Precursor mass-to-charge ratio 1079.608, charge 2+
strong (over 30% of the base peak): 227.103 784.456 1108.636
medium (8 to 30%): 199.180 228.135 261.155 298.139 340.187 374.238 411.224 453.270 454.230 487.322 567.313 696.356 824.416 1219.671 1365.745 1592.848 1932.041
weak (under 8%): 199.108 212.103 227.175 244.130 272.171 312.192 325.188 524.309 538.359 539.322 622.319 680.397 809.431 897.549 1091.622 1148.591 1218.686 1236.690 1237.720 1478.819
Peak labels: internal-PE-CO = 199.108; a2 = 199.180; internal-PN = 212.103; internal-PE = 227.103; b2 = 227.175; internal-IN = 228.135; y2-NH3 = 244.130; y2 = 261.155; internal-PAE = 298.139; internal-PNI = 325.188; internal-LPE = 340.187; y3 = 374.238; internal-IPAE = 411.224; b4 = 453.270; internal-PEIN = 454.230; y4 = 487.322; internal-PAEIL = 524.309; internal-PEINL = 567.313; internal-PNIPAE = 622.319; b6 = 680.397; internal-PEINLE = 696.356; y7 = 784.456; y10 = 1108.636; y11-H2O = 1218.686; y11-NH3 = 1219.671; y11 = 1236.690; y12 = 1365.745; y13 = 1478.819; y14 = 1592.848; y17 = 1932.041
Candidates, best first:
  ILPEINLEQPNIPAEILNK	99%
Monoisotopic mass: 2157.2045 Da; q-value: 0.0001; Protein match: AAA family ATPase, CDC48 subfamily (cdc48-5, A0A060HSK4); Observed mass: 2157.201 Da

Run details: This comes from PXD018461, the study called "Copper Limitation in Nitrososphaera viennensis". Derived from Nitrososphaera viennensis EN76. Experimental condition: strain: EN76; material: cells; treatment: copper limitation (TETA chelator); time: 13 days; extract: TRIzol protein extract. The protein sample was treated with trypsin for digestion. These spectra were measured on Q Exactive Plus. Note that fragments of known charge are reported as if singly charged.